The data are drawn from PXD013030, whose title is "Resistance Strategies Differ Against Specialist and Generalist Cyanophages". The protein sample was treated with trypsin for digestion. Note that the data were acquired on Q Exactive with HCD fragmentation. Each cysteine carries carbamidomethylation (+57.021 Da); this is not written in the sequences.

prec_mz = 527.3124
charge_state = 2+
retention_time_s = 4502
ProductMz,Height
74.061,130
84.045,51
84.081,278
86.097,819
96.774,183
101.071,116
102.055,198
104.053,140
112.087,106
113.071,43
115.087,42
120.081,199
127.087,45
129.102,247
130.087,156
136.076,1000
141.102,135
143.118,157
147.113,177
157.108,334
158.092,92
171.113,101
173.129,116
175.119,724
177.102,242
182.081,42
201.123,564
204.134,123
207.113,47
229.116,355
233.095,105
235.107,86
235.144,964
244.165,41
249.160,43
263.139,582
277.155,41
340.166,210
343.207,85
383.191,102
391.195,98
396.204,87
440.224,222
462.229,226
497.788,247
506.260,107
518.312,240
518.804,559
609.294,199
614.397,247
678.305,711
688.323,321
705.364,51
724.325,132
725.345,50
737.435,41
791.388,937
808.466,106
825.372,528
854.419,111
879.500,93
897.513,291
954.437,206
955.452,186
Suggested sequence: RPADLALAAR
Estimated probability: 0.98
Could also be: none in contention
PTMs: none
Chemical formula: C45H80N16O13
Calculated mass: 1052.6091 Da
Bond coverage: 6 of 9
Neutral mass: 1052.610 Da
Assignments: imm L/I (86.097); imm R-NH3 (112.087); y1-H2O (157.108); y1-NH3 (158.092); y1 (175.119); b5++ (277.155); b4 (440.224); y6 (614.397); b7 (737.435); b8 (808.466); b9 (879.500); y9 (897.513)